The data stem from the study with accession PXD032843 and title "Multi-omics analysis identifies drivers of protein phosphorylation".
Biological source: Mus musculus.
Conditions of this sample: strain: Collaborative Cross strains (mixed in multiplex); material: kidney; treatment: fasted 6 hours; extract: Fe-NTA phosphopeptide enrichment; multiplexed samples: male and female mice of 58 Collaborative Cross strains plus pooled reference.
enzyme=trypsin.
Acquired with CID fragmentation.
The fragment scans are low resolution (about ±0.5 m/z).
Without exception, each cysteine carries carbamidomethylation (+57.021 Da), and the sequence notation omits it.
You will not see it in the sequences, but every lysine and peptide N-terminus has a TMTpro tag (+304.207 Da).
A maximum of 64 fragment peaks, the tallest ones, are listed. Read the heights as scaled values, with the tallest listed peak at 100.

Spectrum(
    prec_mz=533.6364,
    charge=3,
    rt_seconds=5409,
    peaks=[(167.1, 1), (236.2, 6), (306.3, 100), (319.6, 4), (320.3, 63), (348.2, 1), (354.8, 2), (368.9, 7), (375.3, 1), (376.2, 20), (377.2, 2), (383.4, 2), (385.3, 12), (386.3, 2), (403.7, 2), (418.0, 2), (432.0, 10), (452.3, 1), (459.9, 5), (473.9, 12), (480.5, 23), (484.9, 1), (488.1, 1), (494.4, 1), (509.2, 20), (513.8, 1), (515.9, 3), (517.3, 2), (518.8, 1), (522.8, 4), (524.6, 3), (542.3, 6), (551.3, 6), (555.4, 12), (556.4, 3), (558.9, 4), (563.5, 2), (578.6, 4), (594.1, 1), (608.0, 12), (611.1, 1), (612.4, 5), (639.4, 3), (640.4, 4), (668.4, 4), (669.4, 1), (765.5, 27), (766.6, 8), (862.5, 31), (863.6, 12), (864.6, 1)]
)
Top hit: APS(+79.97)PPPLGLPLR
Posterior probability: 0.99
Modifications: phosphorylation on S3
Molecular formula: C65[13C]7H121N16[15N]2O20P
Calculated monoisotopic mass: 1597.8918 Da
Error: -2.7 ppm
Share of listed intensity explained: 60%
Bond coverage: 8 of 11
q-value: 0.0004
Protein: Protein Shroom2 (Shroom2, A2ALU4)
Protein positions: 316-327
Protein's organism: Mus musculus
Order not shown by the fragments: P2-S3, P10-R12
Fragment ions: y3 at 385.3, y5 at 555.4, y6 at 668.4, y7 at 765.5, y7++ at 383.4, y8 at 862.5, y8++ at 432.0, y9++ at 480.5, b1 at 376.2, b3 at 640.4, b7++ at 522.8, b8++ at 551.3, b9++ at 608.0, y11-H3PO4++ at 563.5, b4-H3PO4 at 639.4, b4-H3PO4++ at 320.3, b7-H3PO4++ at 473.9, b9-H3PO4++ at 558.9, b1 13C at 377.2, y3 13C at 386.3, y5 13C at 556.4, y6 13C at 669.4, y7 13C at 766.6, y8 13C at 863.6